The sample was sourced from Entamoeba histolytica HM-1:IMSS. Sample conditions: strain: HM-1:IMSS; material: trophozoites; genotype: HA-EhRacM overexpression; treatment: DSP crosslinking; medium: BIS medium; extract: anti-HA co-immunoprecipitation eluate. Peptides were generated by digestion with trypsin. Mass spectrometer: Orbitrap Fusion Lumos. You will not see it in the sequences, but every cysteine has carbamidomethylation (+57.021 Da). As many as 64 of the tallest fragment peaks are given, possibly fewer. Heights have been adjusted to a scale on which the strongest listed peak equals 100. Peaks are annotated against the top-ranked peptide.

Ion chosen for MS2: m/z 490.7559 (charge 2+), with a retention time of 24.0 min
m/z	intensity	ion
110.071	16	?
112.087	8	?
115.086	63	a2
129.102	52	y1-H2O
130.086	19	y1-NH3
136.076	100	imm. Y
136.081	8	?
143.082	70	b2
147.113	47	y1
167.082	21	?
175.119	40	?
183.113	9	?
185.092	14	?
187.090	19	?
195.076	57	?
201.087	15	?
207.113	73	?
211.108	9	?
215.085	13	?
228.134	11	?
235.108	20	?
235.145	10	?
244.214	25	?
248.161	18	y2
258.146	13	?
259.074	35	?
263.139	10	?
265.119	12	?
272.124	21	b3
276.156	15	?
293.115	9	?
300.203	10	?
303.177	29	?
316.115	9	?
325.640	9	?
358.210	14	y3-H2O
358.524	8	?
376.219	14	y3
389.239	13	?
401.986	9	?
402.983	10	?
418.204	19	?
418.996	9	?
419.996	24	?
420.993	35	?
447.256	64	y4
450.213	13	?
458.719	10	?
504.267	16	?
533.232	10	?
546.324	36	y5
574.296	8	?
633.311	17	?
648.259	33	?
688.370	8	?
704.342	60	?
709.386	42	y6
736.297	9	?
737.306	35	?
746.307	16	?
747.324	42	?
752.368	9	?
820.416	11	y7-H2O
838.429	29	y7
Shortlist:
- AAEYVAQTK 99%
Modifications: none
Monoisotopic mass: 979.4975 Da
Bonds covered: 7 of 8
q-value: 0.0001
Organism: Entamoeba histolytica
Measured neutral mass: 979.497 Da
Order not shown by the fragments: none
Likely co-fragmented peptide: EM(+15.99)AEDLEK [z=2] - 276.156: y2, 389.239: y3, 504.267: y4, 633.311: y5, 704.342: y6